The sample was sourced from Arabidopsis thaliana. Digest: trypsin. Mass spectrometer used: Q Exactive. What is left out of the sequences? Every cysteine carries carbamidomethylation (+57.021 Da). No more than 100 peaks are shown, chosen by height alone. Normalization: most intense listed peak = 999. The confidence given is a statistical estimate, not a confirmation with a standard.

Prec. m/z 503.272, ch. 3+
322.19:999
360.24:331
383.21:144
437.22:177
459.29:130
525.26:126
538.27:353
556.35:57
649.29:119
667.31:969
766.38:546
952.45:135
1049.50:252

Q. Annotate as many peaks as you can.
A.
322.19	y2+ +FR
437.22	y3+ +D
538.27	y4+ +T
667.31	y5+ +E
766.38	y6+ +V
952.45	y7+ +W
1049.50	y8+ +P
525.26	y8++
360.24	b3+ +VLF
459.29	b4+ +V
556.35	b5+ +P
649.29	y5-H2O+

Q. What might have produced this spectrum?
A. VLFVPWVETDFR - confident

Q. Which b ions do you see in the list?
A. b3, b4 and b5.